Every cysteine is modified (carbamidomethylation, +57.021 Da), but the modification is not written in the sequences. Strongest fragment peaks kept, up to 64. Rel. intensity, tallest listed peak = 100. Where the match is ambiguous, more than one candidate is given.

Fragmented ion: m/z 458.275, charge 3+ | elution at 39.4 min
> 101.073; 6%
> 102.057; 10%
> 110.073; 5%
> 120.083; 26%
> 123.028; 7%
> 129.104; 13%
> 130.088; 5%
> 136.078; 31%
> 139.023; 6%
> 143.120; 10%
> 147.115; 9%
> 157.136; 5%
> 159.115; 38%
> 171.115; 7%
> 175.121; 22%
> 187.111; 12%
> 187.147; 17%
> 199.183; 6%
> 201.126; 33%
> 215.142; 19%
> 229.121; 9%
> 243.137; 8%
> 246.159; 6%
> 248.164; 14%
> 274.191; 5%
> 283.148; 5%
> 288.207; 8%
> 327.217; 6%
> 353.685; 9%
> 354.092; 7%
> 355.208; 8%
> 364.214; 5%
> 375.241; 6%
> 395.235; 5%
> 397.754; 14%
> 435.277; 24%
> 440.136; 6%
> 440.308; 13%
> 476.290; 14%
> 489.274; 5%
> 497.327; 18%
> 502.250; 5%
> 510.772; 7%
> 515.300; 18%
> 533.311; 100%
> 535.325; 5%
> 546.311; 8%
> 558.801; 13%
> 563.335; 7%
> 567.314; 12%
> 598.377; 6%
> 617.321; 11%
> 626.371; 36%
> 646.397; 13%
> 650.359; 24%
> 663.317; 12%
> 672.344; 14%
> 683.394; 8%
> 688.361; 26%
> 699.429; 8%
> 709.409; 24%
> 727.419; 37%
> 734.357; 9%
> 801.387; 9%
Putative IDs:
* RVALGETIGTTVR (99%)
Formula: C58H105N19O19 | Theoretical neutral mass: 1371.7834 Da | Matched intensity: 42% | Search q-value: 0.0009 | From protein: Uridylate kinase (pyrH, A0AAW9JWX0) | Precursor neutral mass: 1371.803 Da
Matched peaks: {"immonium E": 102.057, "b2-17^2": 120.083, "y1": 175.121, "y2": 274.191, "b3": 327.217, "b7-18^2": 355.208, "b7^2": 364.214, "y3": 375.241, "b4": 440.308, "y4": 476.290, "b5": 497.327, "y5-18": 515.300, "y5": 533.311, "a6": 598.377, "b6": 626.371, "y6": 646.397, "a7": 699.429, "b7-18": 709.409, "b7": 727.419}

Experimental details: Sample details: material: bacterial cells; medium: meat simulation medium; time: exponential growth phase. For digestion, trypsin was used. The fragmentation method was HCD, and the measurements were made on Q Exactive HF-X.